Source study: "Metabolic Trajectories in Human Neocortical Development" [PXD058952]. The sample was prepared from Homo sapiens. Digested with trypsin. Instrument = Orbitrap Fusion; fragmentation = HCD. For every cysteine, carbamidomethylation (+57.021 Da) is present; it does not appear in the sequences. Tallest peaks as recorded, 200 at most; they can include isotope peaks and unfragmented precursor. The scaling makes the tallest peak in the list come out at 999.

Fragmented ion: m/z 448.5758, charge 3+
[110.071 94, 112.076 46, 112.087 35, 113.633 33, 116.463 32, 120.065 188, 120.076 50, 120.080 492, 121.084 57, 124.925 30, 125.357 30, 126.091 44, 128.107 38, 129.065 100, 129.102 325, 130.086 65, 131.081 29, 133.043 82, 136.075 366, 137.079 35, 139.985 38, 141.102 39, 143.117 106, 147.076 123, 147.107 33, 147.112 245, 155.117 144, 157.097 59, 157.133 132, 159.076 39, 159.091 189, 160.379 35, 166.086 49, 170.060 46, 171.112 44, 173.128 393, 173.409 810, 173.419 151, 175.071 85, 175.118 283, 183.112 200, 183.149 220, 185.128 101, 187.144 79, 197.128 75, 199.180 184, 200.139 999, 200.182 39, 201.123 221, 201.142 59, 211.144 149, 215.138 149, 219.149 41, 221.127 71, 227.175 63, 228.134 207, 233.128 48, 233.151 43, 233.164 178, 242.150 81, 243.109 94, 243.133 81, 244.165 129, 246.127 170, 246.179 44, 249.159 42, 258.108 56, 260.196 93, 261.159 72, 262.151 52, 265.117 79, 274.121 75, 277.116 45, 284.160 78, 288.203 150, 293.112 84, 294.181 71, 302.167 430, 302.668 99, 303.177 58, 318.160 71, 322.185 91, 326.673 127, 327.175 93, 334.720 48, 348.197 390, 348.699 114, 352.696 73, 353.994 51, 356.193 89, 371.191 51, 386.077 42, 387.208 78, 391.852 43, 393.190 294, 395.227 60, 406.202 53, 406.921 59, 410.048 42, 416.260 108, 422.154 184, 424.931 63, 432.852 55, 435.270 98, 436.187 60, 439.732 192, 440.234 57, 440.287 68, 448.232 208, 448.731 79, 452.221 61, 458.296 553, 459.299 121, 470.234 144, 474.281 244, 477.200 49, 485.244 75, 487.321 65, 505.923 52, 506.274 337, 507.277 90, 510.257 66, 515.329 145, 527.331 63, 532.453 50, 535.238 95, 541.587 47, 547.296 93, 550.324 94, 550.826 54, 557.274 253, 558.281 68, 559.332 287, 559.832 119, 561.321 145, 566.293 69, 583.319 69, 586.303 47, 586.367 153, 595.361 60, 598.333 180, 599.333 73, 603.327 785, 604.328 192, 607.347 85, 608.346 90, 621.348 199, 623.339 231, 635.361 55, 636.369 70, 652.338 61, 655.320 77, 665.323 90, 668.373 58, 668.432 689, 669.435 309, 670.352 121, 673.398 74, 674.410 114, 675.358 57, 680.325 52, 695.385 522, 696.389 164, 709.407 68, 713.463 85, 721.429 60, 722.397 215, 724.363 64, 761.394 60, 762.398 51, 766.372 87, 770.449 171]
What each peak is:
mz,ion
175.118,y1 +R
262.151,y2 +S
393.190,y3 +M
506.274,y4 +I
603.327,y5 +P
302.167,y5++
761.394,y7 +SA
243.109,b2 +QN
356.193,b3 +I
470.234,b4 +N
583.319,b5 +L
670.352,b6 +S
586.303,y5-NH3
452.221,b4-H2O
566.293,b5-NH3
652.338,b6-H2O
724.363,b7-NH3
112.087,imm R-NH3
302.668,y5++ 13C
507.277,y4 13C
604.328,y5 13C
762.398,y7 13C
Best match: QNINLSAPIMSR
Conf.: 99%
Error: +2.1 ppm | Explained intensity: 16% | Bond coverage: 10 of 11 | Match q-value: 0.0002 | Protein match: DNA replication licensing factor MCM6 (MCM6, Q14566) | Residues: 518-529 | Neutral mass: 1342.706 Da
Probable second peptide in the scan: LSTLCPSAVLQR, charge 3, m/z 448.92; its peaks: b2 201.123, y2 303.177, y3 416.260, y4 515.329, y5 586.367, y6 673.398, y7 770.449